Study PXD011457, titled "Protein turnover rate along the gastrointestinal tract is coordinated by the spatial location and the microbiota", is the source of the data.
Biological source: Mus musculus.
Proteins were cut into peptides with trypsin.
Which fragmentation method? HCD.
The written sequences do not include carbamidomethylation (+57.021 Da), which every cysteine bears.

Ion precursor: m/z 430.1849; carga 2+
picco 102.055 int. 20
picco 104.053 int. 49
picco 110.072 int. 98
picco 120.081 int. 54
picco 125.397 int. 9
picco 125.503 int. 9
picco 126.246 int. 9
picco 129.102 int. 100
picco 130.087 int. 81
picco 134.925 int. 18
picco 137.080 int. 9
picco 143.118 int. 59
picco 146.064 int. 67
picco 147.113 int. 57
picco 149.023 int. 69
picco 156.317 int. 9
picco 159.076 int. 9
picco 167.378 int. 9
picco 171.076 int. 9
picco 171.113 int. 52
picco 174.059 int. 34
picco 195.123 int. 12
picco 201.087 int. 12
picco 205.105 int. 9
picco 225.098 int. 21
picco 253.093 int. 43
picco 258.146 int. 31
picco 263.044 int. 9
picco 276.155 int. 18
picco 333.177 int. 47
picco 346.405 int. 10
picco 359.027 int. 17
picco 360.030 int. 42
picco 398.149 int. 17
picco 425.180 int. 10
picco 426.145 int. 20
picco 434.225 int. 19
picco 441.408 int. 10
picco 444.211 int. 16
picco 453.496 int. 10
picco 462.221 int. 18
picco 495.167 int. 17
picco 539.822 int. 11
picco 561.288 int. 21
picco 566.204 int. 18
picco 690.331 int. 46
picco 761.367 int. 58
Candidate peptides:
1. [Acetyl]-MDHSAEK, firm, 98%
Mods: acetylation on the N-terminus
Calculated mass: 858.3542 Da
Precursor mass error: +1.3 ppm
Intensity explained: 47%
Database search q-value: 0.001
Taxon: Mus musculus
Measured neutral mass: 858.355 Da
Residues whose order the peaks leave open: D2-H3, S4-A5
Peak annotations: imm E 102.055 | imm M 104.053 | imm H 110.072 | y1-H2O 129.102 | y1-NH3 130.087 | a1 146.064 | y1 147.113 | b1 174.059 | y2-H2O 258.146 | y2 276.155 | a3 398.149 | internal-HSAE 425.180 | b3 426.145 | y4 434.225 | b4-H2O 495.167 | b5-H2O 566.204
Likely interfering peptide: VAEVEGEK (2+), giving b2 171.113 | y3 333.177 | y4 462.221 | y5 561.288 | y6 690.331 | y7 761.367